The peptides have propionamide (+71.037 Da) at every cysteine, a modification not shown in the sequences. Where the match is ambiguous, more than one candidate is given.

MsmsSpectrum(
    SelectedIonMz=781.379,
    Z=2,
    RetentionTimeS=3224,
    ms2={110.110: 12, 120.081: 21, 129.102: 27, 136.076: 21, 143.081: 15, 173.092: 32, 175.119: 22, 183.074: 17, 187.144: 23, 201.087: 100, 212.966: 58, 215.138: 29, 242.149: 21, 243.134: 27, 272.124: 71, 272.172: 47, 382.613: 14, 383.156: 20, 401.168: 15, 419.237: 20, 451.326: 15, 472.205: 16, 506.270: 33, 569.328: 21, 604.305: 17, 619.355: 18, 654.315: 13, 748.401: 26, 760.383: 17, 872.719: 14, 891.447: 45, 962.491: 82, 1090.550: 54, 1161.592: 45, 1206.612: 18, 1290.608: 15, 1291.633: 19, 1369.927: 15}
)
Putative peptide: AEAERAQRM[Oxidation]AQER
Posterior probability: 90%
Mods: oxidation on M9
Calculated mass: 1560.7427 Da
Matched intensity: 30%
Backbone bonds with an ion: 4 of 12
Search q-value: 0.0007
Source protein: Src substrate cortactin (CTTN, Q1RMR3)
Residues: 369-381
Organism: Bos taurus
Observed mass: 1560.743 Da
Order taken from the database: A1-E2, R5-E12
Explained peaks: 173.092 = a2 | 175.119 = y1 | 183.074 = b2-H2O | 201.087 = b2 | 272.124 = b3 | 383.156 = b4-H2O | 401.168 = b4 | 1161.592 = y9

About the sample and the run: Biological source: Bos taurus. Conditions of this sample: strain: German Holstein; material: kidney cortex and medulla; medium: total mixed ration, 15% crude protein. enzyme=trypsin. Measured on Q Exactive HF.